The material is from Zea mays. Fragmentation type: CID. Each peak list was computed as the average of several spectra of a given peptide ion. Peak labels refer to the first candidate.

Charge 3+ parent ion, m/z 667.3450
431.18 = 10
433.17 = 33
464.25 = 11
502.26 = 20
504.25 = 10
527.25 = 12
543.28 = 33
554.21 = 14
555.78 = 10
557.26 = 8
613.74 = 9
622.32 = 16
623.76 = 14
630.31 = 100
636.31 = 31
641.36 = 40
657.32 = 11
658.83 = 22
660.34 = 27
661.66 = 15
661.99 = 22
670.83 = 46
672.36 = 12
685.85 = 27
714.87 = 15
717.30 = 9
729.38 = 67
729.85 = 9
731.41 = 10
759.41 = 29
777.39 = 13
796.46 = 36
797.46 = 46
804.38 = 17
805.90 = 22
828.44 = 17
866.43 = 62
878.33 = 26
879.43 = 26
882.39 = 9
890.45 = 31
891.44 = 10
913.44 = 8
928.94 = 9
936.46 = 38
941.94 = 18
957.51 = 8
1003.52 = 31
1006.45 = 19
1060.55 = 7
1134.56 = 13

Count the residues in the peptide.
Length: 18 residues.

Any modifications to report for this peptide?
Nope.

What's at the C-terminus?
Arginine [R].

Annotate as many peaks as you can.
630.31 [y6] | 729.38 [y7] | 866.43 [y8] | 670.83 [y12^2] | 936.46 [y17^2] | 433.17 [internal NFGN] | 543.28 [y5] | 1003.52 [b9] | 636.31 [b11^2] | 890.45 [b8] | 759.41 [b7] | 660.34 [b6] | 685.85 [b12^2] | 879.43 [y16^2] | 661.99 [prec-NH3^3 M+1] | 805.90 [y15^2] | 502.26 [b9^2] | 661.66 [prec-NH3^3] | 777.39 [y14^2] | 1134.56 [b10] | 891.44 [b8 M+1] | 555.78 [y10^2] | 731.41 [a7] | 913.44 [b17^2]

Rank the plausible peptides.
#1 KNFGNVVMIMHVSGPVDR | 99%